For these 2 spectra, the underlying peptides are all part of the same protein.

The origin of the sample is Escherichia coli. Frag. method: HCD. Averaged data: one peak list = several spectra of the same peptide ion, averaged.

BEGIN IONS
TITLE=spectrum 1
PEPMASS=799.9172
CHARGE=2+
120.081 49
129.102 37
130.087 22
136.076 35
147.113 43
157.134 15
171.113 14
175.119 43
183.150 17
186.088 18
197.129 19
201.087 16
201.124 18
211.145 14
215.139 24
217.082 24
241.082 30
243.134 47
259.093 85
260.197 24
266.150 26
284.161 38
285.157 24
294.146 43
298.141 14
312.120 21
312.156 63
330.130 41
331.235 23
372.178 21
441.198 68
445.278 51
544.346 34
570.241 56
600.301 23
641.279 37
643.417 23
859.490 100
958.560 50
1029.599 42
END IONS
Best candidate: E(pyro)SIEEAVSEVVNALK
Reliability: 0.99
What each peak is: 129.10 y1-18, 130.09 y1-17, 147.11 y1, 171.11 int AV, 186.09 int NA, 201.09 int EA, 201.12 int SI, 215.14 int IE-28, 217.08 int SE, 241.08 int EE-18, 243.13 int IE, 259.09 int EE, 260.20 y2, 284.16 a3, 285.16 int VNA, 294.15 b3-18, 312.12 int EEA-18, 312.16 b3, 330.13 int EEA, 331.24 y3, 372.18 int IEE, 441.20 b4, 445.28 y4, 544.35 y5, 570.24 b5, 641.28 b6, 643.42 y6, 859.49 y8, 958.56 y9, 1029.60 y10

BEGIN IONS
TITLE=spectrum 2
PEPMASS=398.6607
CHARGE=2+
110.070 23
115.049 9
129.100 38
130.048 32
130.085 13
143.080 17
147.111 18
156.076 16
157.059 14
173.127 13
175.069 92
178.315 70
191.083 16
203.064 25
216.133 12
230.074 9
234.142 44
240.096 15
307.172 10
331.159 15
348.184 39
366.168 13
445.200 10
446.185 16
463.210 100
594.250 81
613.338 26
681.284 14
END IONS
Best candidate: DSMDNSK
Reliability: 0.99
What each peak is: 129.10 y1-18, 130.09 y1-17, 147.11 y1, 175.07 a2, 203.06 b2, 216.13 y2-18, 230.07 int DN, 234.14 y2, 331.16 y3-17, 348.18 y3, 445.20 y4-18, 446.19 y4-17, 463.21 y4, 594.25 y5, 681.28 y6

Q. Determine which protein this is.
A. Energy-dependent translational throttle protein EttA (ettA, P0A9W3).

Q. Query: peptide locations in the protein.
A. ESIEEAVSEVVNALK (88-102), DSMDNSK (396-402).

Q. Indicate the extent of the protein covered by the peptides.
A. Coverage by residue: 22 of 555 (4%).